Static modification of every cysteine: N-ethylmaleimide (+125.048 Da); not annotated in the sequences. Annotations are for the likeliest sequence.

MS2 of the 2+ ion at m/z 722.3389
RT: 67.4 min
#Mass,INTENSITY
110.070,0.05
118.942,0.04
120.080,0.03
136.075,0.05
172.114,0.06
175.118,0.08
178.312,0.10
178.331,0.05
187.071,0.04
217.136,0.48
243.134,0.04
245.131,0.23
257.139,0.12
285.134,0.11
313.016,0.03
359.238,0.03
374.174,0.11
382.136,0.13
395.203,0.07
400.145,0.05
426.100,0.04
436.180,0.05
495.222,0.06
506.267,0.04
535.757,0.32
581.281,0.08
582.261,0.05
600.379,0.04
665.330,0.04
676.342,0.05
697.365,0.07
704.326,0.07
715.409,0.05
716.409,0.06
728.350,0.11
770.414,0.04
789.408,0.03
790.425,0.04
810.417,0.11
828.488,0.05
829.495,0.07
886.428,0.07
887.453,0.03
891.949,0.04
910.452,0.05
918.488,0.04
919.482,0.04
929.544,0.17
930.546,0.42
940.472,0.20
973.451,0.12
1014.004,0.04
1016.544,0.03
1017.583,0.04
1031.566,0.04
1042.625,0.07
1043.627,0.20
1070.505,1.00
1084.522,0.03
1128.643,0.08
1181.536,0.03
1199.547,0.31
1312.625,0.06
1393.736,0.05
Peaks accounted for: 175.118 y(1); 395.203 y(3); 581.281 y(4); 728.350 y(5); 886.428 y(7); 973.451 y(8); 1070.505 y(9); 535.757 y(9)^2+; 1199.547 y(10); 1312.625 y(11); 245.131 b(2); 374.174 b(3); 1181.536 y(10)-18; 217.136 a(2); 243.134 int(IE); 120.080 imm F; 136.075 imm Y
ID: MIEPSGTFWGYR (very strong, 99%)
Precursor error: -1.4 ppm
Share of listed intensity explained: 49%
Stretches of unproven order: G6-T7, G10-Y11

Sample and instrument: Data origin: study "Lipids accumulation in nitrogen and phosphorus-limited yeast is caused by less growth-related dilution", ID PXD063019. Species listed for the study: Yarrowia lipolytica and Rhodotorula toruloides. Sample details: strain: IFO0880; material: cells; method: label-free data-dependent acquisition, Orbitrap Fusion Lumos. enzyme=trypsin. Peptide fragmentation: HCD.